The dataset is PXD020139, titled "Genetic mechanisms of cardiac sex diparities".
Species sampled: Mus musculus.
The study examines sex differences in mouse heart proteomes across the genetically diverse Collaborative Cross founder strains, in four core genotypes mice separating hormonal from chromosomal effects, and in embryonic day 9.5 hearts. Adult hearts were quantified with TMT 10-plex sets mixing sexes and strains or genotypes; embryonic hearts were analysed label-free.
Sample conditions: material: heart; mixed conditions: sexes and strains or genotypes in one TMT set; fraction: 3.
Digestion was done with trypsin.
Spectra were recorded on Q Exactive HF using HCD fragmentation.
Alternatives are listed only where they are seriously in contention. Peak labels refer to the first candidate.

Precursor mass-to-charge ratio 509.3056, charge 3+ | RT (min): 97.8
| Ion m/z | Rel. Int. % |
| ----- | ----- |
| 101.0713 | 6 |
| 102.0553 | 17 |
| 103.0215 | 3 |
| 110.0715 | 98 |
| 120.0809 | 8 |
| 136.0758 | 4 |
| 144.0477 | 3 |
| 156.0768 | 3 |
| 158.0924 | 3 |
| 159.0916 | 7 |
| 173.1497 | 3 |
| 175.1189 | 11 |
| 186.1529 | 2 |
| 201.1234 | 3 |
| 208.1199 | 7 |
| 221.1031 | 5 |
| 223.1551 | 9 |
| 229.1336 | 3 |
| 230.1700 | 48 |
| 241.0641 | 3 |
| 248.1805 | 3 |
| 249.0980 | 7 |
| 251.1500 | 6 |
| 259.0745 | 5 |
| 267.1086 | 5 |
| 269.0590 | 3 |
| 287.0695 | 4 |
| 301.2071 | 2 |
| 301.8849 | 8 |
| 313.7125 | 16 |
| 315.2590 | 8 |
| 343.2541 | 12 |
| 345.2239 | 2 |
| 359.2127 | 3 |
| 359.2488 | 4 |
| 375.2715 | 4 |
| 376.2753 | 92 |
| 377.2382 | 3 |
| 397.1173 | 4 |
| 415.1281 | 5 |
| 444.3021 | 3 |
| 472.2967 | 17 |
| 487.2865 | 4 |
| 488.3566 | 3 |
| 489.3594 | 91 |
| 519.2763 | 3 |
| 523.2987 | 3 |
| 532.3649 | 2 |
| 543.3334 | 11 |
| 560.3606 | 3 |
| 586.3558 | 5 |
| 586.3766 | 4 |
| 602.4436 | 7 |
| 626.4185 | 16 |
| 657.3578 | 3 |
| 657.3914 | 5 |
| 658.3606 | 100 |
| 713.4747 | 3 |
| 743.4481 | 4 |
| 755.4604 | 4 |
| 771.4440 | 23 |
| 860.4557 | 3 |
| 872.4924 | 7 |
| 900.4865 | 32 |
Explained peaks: b4 (658.3606), immonium H (110.0715), y1 (376.2753), y2 (489.3594), whole tag (230.1700), b6 (900.4865), b5 (771.4440), immonium E (102.0553), b2 (472.2967), y3 (626.4185), y3^2 (313.7125), b1 (343.2541), b3 (543.3334), int(HL-28) (223.1551), a1 (315.2590), a6 (872.4924), int(EH-18) (249.0980), int(HL) (251.1500), int(EH) (267.1086), a5 (743.4481), y4 (755.4604), y1-17 (359.2488), a2 (444.3021), b7^2 (519.2763)
Likeliest peptide: [+229.1629]-IEADLEHLK[+229.1629]
Confidence: 99%
Mods: a TMT 6/10/11-plex tag on the N-terminus and a TMT 6/10/11-plex tag on K9; Formula: C63[13C]8H118N14[15N]2O20; Theoretical neutral mass: 1524.8917 Da; Precursor mass error: +2.1 ppm; Explained intensity: 79%; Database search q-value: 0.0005; Neutral mass: 1524.895 Da